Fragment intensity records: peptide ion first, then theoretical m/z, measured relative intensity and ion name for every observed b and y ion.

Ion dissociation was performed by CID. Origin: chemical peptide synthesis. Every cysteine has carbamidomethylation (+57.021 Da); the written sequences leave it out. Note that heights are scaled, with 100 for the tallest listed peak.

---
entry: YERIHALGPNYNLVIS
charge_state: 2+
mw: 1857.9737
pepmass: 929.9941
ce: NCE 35
ms2:
  449.214: 1  # b3
  562.298: 2  # b4
  657.833: 1  # b11^2
  699.357: 6  # b5
  714.855: 9  # b12^2
  770.394: 7  # b6
  771.397: 26  # b13^2
  783.941: 1  # y14^2
  820.931: 100  # b14^2
  822.436: 3  # y7
  877.473: 96  # b15^2
  883.478: 17  # b7
  940.500: 4  # b8
  976.510: 5  # y9
  1089.594: 3  # y10
  1151.596: 2  # b10
  1160.631: 2  # y11
  1297.690: 2  # y12
  1314.659: 2  # b11

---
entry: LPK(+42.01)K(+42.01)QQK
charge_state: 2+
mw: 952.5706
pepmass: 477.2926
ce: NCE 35
ms2:
  147.113: 2  # y1
  211.144: 2  # b2
  275.171: 1  # y2
  340.211: 1  # b5^2
  372.224: 7  # y5^2
  381.250: 6  # b3
  403.230: 2  # y3
  404.240: 2  # b6^2
  420.751: 100  # y6^2
  551.355: 3  # b4
  573.336: 9  # y4
  679.414: 5  # b5
  743.441: 9  # y5
  807.472: 7  # b6
  840.494: 3  # y6

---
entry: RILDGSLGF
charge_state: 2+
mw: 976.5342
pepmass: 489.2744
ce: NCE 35
ms2:
  166.086: 41  # y1
  223.108: 57  # y2
  270.192: 2  # b2
  321.682: 1  # b6^2
  336.192: 13  # y3
  378.224: 5  # b7^2
  383.277: 11  # b3
  406.735: 33  # b8^2
  423.224: 3  # y4
  480.245: 65  # y5
  498.303: 5  # b4
  555.325: 3  # b5
  595.272: 7  # y6
  642.357: 20  # b6
  708.356: 2  # y7
  755.441: 100  # b7
  812.462: 70  # b8

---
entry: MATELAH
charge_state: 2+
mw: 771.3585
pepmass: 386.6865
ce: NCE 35
ms2:
  156.077: 4  # y1
  203.085: 38  # b2
  227.114: 3  # y2
  285.648: 7  # y5^2
  304.133: 5  # b3
  321.166: 4  # y6^2
  340.198: 5  # y3
  433.175: 3  # b4
  469.241: 10  # y4
  546.259: 1  # b5
  570.288: 100  # y5
  617.296: 2  # b6
  641.325: 34  # y6

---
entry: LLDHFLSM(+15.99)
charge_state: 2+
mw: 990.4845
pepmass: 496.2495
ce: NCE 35
ms2:
  166.053: 21  # y1
  227.175: 8  # b2
  253.085: 61  # y2
  342.202: 2  # b3
  366.169: 5  # y3
  383.165: 3  # y6^2
  413.727: 1  # b7^2
  439.707: 5  # y7^2
  479.261: 6  # b4
  513.238: 5  # y4
  626.330: 12  # b5
  650.297: 2  # y5
  739.414: 100  # b6
  765.324: 36  # y6
  826.446: 46  # b7
  878.408: 5  # y7

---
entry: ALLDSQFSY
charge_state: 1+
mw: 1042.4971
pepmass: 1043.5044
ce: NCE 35
ms2:
  413.239: 7  # b4
  416.182: 8  # y3
  500.271: 5  # b5
  544.240: 7  # y4
  628.330: 35  # b6
  631.272: 10  # y5
  746.299: 7  # y6
  775.398: 100  # b7
  859.383: 22  # y7
  862.430: 74  # b8

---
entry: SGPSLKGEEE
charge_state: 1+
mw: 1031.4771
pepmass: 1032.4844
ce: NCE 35
ms2:
  406.146: 11  # y3
  442.230: 20  # b5
  463.167: 2  # y4
  570.325: 12  # b6
  591.262: 49  # y5
  627.346: 13  # b7
  704.346: 19  # y6
  756.389: 67  # b8
  791.378: 14  # y7
  885.431: 100  # b9
  888.431: 44  # y8
  945.452: 3  # y9

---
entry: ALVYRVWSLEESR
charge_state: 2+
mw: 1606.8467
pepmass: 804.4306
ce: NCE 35
ms2:
  262.151: 42  # y2
  284.197: 6  # b3
  391.194: 22  # y3
  488.274: 1  # b8^2
  503.254: 2  # y8^2
  520.236: 10  # y4
  544.816: 2  # b9^2
  581.304: 2  # y9^2
  603.361: 23  # b5
  609.338: 1  # b10^2
  633.320: 9  # y5
  662.836: 7  # y10^2
  673.859: 3  # b11^2
  702.430: 15  # b6
  712.370: 6  # y11^2
  717.375: 4  # b12^2
  720.352: 36  # y6
  768.912: 5  # y12^2
  888.509: 32  # b7
  906.432: 60  # y7
  975.541: 9  # b8
  1005.500: 56  # y8
  1088.625: 20  # b9
  1217.668: 57  # b10
  1346.710: 100  # b11
  1433.742: 14  # b12

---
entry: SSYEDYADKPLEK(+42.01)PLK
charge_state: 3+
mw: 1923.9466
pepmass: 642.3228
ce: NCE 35
ms2:
  260.197: 2  # y2
  338.135: 2  # b3
  357.250: 3  # y3
  385.245: 1  # y6^2
  433.771: 9  # y7^2
  467.177: 3  # b4
  497.818: 6  # y8^2
  527.355: 5  # y4
  530.217: 2  # b9^2
  555.332: 4  # y9^2
  578.743: 6  # b10^2
  582.204: 4  # b5
  590.850: 21  # y10^2
  635.285: 1  # b11^2
  656.398: 4  # y5
  672.382: 15  # y11^2
  699.807: 3  # b12^2
  729.896: 35  # y12^2
  745.268: 3  # b6
  769.482: 4  # y6
  784.859: 2  # b13^2
  794.417: 46  # y13^2
  816.305: 3  # b7
  833.386: 5  # b14^2
  866.535: 7  # y7
  875.949: 100  # y14^2
  889.928: 2  # b15^2
  919.465: 6  # y15^2
  931.332: 2  # b8
  1059.427: 2  # b9

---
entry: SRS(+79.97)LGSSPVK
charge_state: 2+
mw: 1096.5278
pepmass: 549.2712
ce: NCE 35
ms2:
  244.140: 33  # b2
  246.181: 13  # y2
  287.663: 1  # y6^2
  343.234: 68  # y3
  344.205: 16  # y7^2
  378.158: 10  # b7^2
  411.139: 38  # b3
  426.684: 60  # b8^2
  427.705: 20  # y8^2
  430.266: 50  # y4
  476.218: 14  # b9^2
  505.755: 10  # y9^2
  517.298: 100  # y5
  524.223: 6  # b4
  574.320: 60  # y6
  581.244: 20  # b5
  668.276: 20  # b6
  687.404: 58  # y7
  755.308: 15  # b7
  852.361: 3  # b8
  854.402: 44  # y8
  951.430: 82  # b9

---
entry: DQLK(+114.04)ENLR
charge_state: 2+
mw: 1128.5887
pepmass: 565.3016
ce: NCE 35
ms2:
  175.119: 9  # y1
  244.093: 57  # b2
  288.203: 14  # y2
  357.177: 22  # b3
  387.217: 8  # y5^2
  402.246: 35  # y3
  443.759: 75  # y6^2
  478.246: 1  # b7^2
  531.289: 100  # y4
  599.315: 24  # b4
  728.357: 10  # b5
  773.426: 89  # y5
  842.400: 5  # b6
  886.510: 55  # y6
  955.484: 12  # b7

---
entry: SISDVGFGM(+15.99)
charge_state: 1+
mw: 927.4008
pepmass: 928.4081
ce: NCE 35
ms2:
  370.143: 24  # y3
  403.182: 4  # b4
  427.165: 95  # y4
  502.251: 10  # b5
  526.233: 51  # y5
  559.272: 14  # b6
  641.260: 36  # y6
  706.341: 100  # b7
  728.292: 100  # y7
  763.362: 50  # b8
  841.376: 2  # y8

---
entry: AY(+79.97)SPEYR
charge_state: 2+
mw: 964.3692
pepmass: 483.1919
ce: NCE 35
ms2:
  175.119: 2  # y1
  282.642: 2  # y4^2
  315.074: 73  # b2
  326.158: 1  # y5^2
  338.182: 33  # y2
  402.106: 38  # b3
  467.225: 4  # y3
  564.278: 53  # y4
  628.201: 13  # b5
  651.310: 100  # y5
  791.265: 2  # b6
  894.339: 5  # y6

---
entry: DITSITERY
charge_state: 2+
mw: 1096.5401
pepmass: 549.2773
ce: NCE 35
ms2:
  182.081: 20  # y1
  229.118: 24  # b2
  284.640: 4  # y4^2
  330.166: 16  # b3
  338.182: 8  # y2
  341.182: 1  # y5^2
  417.198: 7  # b4
  435.222: 38  # y7^2
  458.740: 44  # b8^2
  467.225: 24  # y3
  491.764: 2  # y8^2
  530.282: 29  # b5
  568.273: 100  # y4
  631.330: 12  # b6
  681.357: 22  # y5
  760.372: 2  # b7
  768.389: 35  # y6
  869.436: 70  # y7
  916.473: 47  # b8